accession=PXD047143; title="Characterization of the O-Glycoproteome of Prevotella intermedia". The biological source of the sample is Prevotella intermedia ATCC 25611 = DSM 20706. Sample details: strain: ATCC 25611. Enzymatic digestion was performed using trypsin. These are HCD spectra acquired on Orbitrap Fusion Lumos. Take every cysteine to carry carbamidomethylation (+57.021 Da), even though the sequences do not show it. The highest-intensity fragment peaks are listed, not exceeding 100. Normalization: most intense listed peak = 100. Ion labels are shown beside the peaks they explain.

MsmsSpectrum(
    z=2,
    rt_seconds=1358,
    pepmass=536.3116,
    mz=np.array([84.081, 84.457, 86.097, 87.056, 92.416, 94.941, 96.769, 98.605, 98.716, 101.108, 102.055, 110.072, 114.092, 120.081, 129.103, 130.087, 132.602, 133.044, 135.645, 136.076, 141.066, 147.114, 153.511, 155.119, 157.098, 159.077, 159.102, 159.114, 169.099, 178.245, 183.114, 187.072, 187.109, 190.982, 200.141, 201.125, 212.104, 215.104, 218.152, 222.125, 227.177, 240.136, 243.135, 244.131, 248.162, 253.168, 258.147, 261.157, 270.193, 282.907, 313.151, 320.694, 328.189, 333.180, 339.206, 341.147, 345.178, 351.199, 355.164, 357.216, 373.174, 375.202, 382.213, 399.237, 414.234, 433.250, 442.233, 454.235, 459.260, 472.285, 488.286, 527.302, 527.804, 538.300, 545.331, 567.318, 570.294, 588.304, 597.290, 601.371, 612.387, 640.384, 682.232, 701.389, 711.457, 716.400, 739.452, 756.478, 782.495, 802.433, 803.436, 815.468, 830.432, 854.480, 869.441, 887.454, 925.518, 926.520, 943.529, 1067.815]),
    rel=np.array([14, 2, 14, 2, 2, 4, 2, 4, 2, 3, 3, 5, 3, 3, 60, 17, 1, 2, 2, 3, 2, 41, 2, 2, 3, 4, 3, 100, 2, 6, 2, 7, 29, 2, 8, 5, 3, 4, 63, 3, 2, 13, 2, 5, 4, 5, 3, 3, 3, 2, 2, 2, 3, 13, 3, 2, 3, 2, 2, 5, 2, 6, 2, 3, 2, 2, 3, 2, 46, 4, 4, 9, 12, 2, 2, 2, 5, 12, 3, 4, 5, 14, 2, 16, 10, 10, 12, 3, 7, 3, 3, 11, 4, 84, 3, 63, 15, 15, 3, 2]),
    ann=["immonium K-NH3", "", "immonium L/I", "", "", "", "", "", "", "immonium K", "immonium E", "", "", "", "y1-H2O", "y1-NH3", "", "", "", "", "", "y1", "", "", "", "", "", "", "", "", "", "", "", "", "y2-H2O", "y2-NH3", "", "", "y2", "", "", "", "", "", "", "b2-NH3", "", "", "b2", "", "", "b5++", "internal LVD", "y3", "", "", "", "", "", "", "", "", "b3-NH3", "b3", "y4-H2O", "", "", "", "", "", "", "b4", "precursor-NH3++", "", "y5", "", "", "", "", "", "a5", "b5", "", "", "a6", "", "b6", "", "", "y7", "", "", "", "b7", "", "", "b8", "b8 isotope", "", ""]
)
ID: LREQLVDAK - 99%
Modified residues: none
Calculated monoisotopic mass: 1070.6084 Da
Precursor error: +0.2 ppm
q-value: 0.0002
Species: Prevotella intermedia
Likely co-fragmented peptide: SVGEIEPNTK (2+), giving b2 187.109, b3 244.131, y2 248.162, b4 373.174, y4 459.260, y5 588.304, y6 701.389, y7 830.432, y8 887.454